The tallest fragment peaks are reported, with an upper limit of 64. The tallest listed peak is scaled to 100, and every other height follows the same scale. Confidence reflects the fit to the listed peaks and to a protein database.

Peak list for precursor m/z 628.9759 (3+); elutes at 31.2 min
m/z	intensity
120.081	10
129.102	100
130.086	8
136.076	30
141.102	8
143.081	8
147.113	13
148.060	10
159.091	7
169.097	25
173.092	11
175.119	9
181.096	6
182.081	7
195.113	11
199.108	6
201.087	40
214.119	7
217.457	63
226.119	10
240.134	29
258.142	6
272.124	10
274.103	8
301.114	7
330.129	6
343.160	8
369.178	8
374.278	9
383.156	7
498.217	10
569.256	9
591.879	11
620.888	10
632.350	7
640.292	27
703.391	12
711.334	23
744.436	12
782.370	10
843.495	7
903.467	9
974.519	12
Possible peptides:
#1 PAAEEAAAAEAAEAEEKVK	99%
Mods: none | Formula: C79H129N21O32 | Mass error: -2.9 ppm | Bonds covered: 14 of 18 | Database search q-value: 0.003 | Neutral mass: 1883.906 Da | Stretches of unproven order: P1-A2, A12-E13, K17-V18
Annotated peaks:
  129.102 y1-18
  130.086 y1-17
  141.102 a2
  147.113 y1
  169.097 b2
  214.119 AAA internal
  240.134 b3
  272.124 AAE internal
  330.129 AEE internal
  343.160 EAAA internal
  369.178 b4
  374.278 y3
  498.217 b5
  569.256 b6
  632.350 y5
  640.292 b7
  703.391 y6
  711.334 b8
  782.370 b9
  903.467 y8
  974.519 y9

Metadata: Protease for the digest: trypsin. Instrument: Q Exactive, HCD.